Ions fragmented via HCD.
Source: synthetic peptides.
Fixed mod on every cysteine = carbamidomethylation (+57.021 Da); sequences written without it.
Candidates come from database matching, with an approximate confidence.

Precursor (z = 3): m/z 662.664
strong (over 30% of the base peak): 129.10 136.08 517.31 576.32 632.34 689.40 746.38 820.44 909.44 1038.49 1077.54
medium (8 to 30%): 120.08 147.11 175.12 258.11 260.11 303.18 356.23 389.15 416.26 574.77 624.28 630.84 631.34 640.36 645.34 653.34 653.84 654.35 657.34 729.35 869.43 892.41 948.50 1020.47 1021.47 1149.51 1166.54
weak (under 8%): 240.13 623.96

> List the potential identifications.
KQVGYIMQEYNDTLQR - confident, 99%

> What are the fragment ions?
120.08 is b(2)-18^2, 136.08 is Y immonium, 175.12 is y(1), 240.13 is b(2)-17, 258.11 is int. QE, 260.11 is int. MQ, 303.18 is y(2), 356.23 is b(3), 389.15 is int. MQE, 416.26 is y(3), 517.31 is y(4), 574.77 is y(9)-18^2, 576.32 is b(5), 632.34 is y(5), 689.40 is b(6), 729.35 is y(6)-17, 746.38 is y(6), 820.44 is b(7), 892.41 is y(7)-17, 909.44 is y(7), 948.50 is b(8), 1020.47 is y(8)-18, 1021.47 is y(8)-17, 1038.49 is y(8), 1077.54 is b(9), 1149.51 is y(9)-17, 1166.54 is y(9)

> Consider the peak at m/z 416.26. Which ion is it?
The signal at m/z 416.26 corresponds to y(3), namely the last 3 residues (LQR), charge 1+.